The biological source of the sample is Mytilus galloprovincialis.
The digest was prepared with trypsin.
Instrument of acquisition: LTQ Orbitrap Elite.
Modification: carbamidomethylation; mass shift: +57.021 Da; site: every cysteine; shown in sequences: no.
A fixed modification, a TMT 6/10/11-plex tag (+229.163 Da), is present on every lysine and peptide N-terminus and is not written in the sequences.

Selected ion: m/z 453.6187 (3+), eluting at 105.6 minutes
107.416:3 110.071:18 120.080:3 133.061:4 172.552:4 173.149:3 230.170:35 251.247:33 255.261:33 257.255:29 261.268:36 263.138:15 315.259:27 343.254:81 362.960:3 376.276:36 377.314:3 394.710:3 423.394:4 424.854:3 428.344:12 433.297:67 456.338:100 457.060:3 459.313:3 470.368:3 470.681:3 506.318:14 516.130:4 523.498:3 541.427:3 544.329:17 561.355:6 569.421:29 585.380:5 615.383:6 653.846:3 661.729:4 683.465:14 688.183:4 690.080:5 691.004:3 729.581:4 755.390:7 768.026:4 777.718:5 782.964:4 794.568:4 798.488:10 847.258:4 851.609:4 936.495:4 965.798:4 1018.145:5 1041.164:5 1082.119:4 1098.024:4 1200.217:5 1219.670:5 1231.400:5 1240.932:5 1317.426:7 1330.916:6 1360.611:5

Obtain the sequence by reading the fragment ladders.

Precursor m/z 453.6187, charge 3+, neutral mass 1357.834 Da.

In the y series, reading runs from the C-terminus and begins at water plus a proton (19.018):
y1 376.276: +357.258 = K(+229.16)
y2 433.297: +57.021 = G
y3 561.355: +128.058 = Q
Delta mass, final y ion to intact peptide (MH+): 797.49 = an unassigned stretch

b ladder, read from the N-terminal end, beginning with a proton (1.007):
b1 343.254: +342.247 = L/I with the terminal +229.16
b2 456.338: +113.084 = L/I
b3 569.421: +113.083 = L/I
b4 683.465: +114.044 = N
b5 798.488: +115.023 = D
Last b -> MH+ - H2O (whole peptide): 542.34 = an unassigned stretch

For the matched peptide, LIINDQGK, the calculated mass is 1357.833 Da. Caveat: nothing in these steps tells L from I.

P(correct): 0.99
Ions assigned:
* 230.17 = whole tag
* 315.26 = a1
* 343.25 = b1
* 376.28 = y1
* 428.34 = a2
* 433.30 = y2
* 456.34 = b2
* 541.43 = a3
* 544.33 = y3-NH3
* 561.36 = y3
* 569.42 = b3
* 683.47 = b4
* 798.49 = b5